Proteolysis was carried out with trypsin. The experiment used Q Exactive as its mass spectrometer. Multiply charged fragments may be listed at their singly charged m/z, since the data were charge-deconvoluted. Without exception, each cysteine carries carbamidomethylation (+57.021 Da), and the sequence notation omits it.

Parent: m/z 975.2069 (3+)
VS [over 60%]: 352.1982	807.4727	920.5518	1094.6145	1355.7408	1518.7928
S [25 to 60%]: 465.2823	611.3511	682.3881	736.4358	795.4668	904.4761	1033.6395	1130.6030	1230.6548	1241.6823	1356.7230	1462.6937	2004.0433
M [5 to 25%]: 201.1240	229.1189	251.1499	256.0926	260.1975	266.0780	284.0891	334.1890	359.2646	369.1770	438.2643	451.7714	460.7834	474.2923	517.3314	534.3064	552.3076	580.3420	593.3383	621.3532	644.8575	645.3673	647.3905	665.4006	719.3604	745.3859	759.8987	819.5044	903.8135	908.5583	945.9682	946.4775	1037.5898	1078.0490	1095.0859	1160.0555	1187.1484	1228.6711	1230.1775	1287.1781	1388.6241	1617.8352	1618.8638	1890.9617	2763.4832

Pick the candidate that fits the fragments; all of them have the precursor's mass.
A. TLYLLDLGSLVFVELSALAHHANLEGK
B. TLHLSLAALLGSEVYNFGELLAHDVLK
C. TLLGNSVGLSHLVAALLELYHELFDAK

The peptide is TLHLSLAALLGSEVYNFGELLAHDVLK (B). The counts of b and y ions that match are 1 for A, 29 for B and 1 for C.

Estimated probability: 99%
Fragment ions: 201.1240 is int. LS, 229.1189 is int. EV, 251.1499 is int. LH, 260.1975 is y2, 334.1890 is b3-H2O, 352.1982 is b3, 359.2646 is y3, 451.7714 is b9-H2O++, 460.7834 is b9++, 465.2823 is b4, 474.2923 is y4, 517.3314 is b10++, 534.3064 is b5-H2O, 552.3076 is b5, 580.3420 is b12-H2O++, 593.3383 is y5-H2O, 611.3511 is y5, 621.3532 is y11++, 644.8575 is b13-H2O++, 647.3905 is b6-H2O, 665.4006 is b6, 682.3881 is y6, 736.4358 is b7, 759.8987 is y13++, 795.4668 is y7, 807.4727 is b8, 908.5583 is y8, 920.5518 is b9, 945.9682 is y17++, 946.4775 is y17++ iso1, 1033.6395 is b10, 1037.5898 is y9, 1094.6145 is y10, 1230.1775 is y23++, 1241.6823 is y11, 1355.7408 is y12, 1518.7928 is y13, 1617.8352 is y14, 1890.9617 is y17, 2004.0433 is y18